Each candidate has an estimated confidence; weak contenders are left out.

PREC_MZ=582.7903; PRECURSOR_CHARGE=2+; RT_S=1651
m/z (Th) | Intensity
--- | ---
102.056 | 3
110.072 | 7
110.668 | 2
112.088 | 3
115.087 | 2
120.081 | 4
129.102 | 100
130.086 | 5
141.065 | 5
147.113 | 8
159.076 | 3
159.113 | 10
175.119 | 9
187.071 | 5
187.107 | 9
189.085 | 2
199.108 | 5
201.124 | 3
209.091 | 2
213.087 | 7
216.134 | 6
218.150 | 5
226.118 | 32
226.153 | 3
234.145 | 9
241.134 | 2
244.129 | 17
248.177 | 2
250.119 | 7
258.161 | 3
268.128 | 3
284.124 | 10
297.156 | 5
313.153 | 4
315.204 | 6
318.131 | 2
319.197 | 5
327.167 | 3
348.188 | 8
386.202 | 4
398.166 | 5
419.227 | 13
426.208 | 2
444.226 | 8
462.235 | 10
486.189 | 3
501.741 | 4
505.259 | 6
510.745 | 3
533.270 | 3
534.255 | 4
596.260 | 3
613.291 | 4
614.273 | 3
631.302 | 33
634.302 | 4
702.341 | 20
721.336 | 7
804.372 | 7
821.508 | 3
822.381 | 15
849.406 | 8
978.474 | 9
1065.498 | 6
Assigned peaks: 129.102 y1-H2O; 226.118 b3-H2O; 244.129 b3; 822.381 y8; 159.113 a2; 187.107 b2; 978.474 y10; 147.113 y1; 721.336 y7; 804.372 y8-H2O; 216.134 a3; 505.259 y5; 1065.498 y11; 319.197 y3; 130.086 y1-NH3; 218.150 y2; 634.302 y6; 102.056 Imm-E; 201.124 y2-NH3; 318.131 int(TSE)
What it could be:
1. VSGVTSEGETAK: 0.99
Modifications: none
Calculated monoisotopic mass: 1163.5670 Da
Precursor error: -0.8 ppm
Share of listed intensity explained: 50%
Cleavages seen: 10 of 11
Precursor neutral mass: 1163.566 Da
Order not fixed by the main ion series: G8-E9

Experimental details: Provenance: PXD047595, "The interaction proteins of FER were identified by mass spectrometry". Organism(s): Arabidopsis thaliana. The sample: genotype: FER-GFP transgenic; treatment: FER-GFP pull-down. Enzyme: trypsin. The instrument in this experiment was Q Exactive Plus; ions were fragmented by HCD.